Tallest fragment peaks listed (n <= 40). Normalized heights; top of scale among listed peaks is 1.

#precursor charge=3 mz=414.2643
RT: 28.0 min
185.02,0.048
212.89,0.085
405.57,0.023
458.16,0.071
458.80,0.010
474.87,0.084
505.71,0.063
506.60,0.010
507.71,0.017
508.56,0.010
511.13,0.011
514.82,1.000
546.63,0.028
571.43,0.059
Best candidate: VILFSHLGKVK [90%]
Modifications: none; Monoisotopic mass: 1239.7703 Da; Mass error: +0.6 ppm; Cleavages seen: 4 of 10; From protein: Phosphoglycerate kinase (pgk, A0A2T5IN96); Residues: 54-64; Organism: Trichococcus patagoniensis; Measured neutral mass: 1239.771 Da
Fragment annotation: y8^2+ = 458.16, y9^2+ +L = 514.82, y10^2+ +I = 571.43, b2 +VI = 212.89, b7^2+ = 405.57, a2 = 185.02

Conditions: Species of origin: Trichococcus patagoniensis. Recorded for this sample: strain: DSM 18806T; material: cells; treatment: growth at 30 °C; extract: French press lysate, in-gel tryptic digest; fraction: gel slice c. Peptides were produced with trypsin as the protease. Recorded with CID fragmentation (instrument: LTQ Orbitrap). Fragments were measured at unit resolution, so match them within 0.5 m/z.